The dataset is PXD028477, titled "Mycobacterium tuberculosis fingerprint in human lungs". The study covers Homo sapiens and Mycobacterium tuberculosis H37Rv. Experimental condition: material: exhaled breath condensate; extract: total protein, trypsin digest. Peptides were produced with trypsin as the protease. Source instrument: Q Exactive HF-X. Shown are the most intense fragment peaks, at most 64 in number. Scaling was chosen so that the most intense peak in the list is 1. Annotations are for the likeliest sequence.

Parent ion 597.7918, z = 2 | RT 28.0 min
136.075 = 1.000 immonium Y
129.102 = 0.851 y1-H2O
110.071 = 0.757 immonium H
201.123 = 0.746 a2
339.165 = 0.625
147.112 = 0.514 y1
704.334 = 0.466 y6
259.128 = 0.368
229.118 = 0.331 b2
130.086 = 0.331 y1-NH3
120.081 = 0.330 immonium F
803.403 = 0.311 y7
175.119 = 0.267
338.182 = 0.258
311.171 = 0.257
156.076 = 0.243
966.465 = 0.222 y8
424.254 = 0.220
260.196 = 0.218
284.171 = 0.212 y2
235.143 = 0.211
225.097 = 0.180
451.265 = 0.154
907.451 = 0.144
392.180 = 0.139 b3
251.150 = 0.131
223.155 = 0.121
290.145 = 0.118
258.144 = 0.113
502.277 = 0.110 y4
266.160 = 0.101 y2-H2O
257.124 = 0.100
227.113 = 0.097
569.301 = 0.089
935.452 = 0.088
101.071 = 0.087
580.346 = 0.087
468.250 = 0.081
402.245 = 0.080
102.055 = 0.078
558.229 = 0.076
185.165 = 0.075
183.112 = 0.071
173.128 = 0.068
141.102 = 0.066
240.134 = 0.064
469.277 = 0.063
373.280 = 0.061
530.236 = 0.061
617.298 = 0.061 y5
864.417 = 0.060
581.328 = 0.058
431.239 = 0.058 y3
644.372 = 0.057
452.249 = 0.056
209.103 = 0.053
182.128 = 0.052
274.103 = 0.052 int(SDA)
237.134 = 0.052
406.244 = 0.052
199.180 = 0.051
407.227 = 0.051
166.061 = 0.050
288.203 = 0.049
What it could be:
- DLYVSDAFHK [0.99]
PTMs: none; Calculated monoisotopic mass: 1193.5717 Da; Error: -2.2 ppm; Intensity explained: 54%; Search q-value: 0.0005; Order not shown by the fragments: D1-L2